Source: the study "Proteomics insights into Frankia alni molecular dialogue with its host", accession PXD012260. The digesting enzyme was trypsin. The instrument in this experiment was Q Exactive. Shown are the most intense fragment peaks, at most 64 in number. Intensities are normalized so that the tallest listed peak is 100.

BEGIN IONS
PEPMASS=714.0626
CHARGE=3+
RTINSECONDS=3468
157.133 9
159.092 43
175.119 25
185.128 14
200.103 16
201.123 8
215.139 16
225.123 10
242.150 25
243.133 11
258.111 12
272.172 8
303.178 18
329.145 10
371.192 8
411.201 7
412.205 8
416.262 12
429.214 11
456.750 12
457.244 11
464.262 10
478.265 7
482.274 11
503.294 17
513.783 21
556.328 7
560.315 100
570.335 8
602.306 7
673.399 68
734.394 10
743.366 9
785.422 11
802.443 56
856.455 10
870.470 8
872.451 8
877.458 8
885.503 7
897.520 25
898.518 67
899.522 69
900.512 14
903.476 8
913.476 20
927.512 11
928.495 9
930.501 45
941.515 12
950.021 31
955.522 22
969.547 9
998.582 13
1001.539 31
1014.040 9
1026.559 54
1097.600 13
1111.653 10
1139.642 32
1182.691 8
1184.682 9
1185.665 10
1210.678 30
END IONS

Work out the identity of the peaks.
| m/z | ion |
|---|---|
| 175.119 | y1 |
| 303.178 | y3 |
| 416.262 | y4 |
| 503.294 | y5 |
| 560.315 | y6 |
| 673.399 | y7 |
| 802.443 | y8 |
| 930.501 | y9 |
| 1001.539 | y10 |
| 1185.665 | y12 |
| 885.503 | y17^2 |
| 950.021 | y18^2 |
| 1014.040 | y19^2 |
| 242.150 | b2 |
| 371.192 | b3 |
| 743.366 | b6 |
| 856.455 | b7 |
| 955.522 | b8 |
| 478.265 | b8^2 |
| 1026.559 | b9 |
| 513.783 | b9^2 |
| 1139.642 | b10 |
| 1210.678 | b11 |
| 734.394 | b13^2 |
| 785.422 | y8-17 |
| 913.476 | y9-17 |
| 456.750 | y9-18^2 |
| 457.244 | y9-17^2 |
| 1097.600 | y11-17 |
| 941.515 | y18-17^2 |
| 225.123 | b2-17 |
| 1111.653 | a10 |
| 1182.691 | a11 |
| 157.133 | internal AL-28 |
| 185.128 | internal AL |
| 200.103 | internal AQ |
| 201.123 | internal SL |
| 215.139 | internal EL-28 |
| 243.133 | internal EL |
| 258.111 | internal QE |
| 329.145 | internal AQE |

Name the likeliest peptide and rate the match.
LQETDRLVALAQELGSLGAR
Match confidence: 0.99
Other contenders: -